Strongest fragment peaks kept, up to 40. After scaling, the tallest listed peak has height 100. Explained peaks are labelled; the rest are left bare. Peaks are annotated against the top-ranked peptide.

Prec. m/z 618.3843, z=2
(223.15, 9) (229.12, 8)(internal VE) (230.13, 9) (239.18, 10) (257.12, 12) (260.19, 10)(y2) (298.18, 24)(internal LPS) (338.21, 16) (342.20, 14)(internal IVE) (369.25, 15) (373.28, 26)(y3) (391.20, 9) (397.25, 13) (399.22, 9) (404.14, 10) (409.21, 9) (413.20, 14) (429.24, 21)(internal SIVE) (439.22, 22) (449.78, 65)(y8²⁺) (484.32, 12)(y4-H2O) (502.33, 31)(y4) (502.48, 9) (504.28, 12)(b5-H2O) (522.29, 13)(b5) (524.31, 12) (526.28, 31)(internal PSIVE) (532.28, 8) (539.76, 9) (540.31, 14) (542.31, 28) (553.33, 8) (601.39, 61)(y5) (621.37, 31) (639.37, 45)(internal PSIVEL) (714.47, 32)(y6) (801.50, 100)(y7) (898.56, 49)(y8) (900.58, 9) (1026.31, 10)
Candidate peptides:
* [Gln->pyro-Glu]-QLLPSIVELLK (confidence 99%)
Modifications: cyclisation to pyroglutamate on the N-terminus | Mass error: +0.3 ppm | Backbone bonds with an ion: 7 of 10 | Measured neutral mass: 1234.754 Da

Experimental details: Sampled organism(s): Arabidopsis thaliana. GS-tagged KNL2 was affinity-purified on IgG magnetic beads from PSB-D cell extracts, separated by SDS-PAGE, and the gel lanes were sliced and digested in-gel with trypsin. Peptides were run on a C18 nanoLC coupled to a maXis plus UHR-QTOF with DDA and CID. The digestion used trypsin. Note that the instrument was maXis.